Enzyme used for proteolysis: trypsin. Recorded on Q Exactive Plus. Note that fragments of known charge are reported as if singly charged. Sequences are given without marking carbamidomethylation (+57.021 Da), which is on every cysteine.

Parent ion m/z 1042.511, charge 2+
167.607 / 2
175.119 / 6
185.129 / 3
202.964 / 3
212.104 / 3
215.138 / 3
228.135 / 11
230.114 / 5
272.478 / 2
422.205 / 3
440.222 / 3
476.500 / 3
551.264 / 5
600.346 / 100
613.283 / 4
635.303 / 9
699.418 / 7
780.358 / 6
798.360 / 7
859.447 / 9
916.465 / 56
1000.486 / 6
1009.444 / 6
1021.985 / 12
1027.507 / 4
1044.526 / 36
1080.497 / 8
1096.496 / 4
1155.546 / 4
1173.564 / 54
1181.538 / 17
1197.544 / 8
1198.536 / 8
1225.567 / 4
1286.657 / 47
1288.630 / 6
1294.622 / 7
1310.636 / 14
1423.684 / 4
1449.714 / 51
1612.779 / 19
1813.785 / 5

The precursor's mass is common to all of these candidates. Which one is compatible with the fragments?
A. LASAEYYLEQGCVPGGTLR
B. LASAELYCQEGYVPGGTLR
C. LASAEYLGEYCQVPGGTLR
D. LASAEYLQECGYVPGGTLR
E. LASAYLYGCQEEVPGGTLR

It is A, LASAEYYLEQGCVPGGTLR. Matched b and y ion counts: 14 for A, 5 for B, 7 for C, 7 for D and 4 for E.

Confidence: high
Peak assignments: 175.119 -> y1, 185.129 -> b2, 212.104 -> internal-PGG, 215.138 -> internal-TL, 230.114 -> internal-ASA, 600.346 -> y6, 635.303 -> b6, 699.418 -> y7, 780.358 -> b7-18, 798.360 -> b7, 859.447 -> y8, 916.465 -> y9, 1027.507 -> y10-17, 1044.526 -> y10, 1155.546 -> y11-18, 1173.564 -> y11, 1225.567 -> b11, 1286.657 -> y12, 1449.714 -> y13, 1612.779 -> y14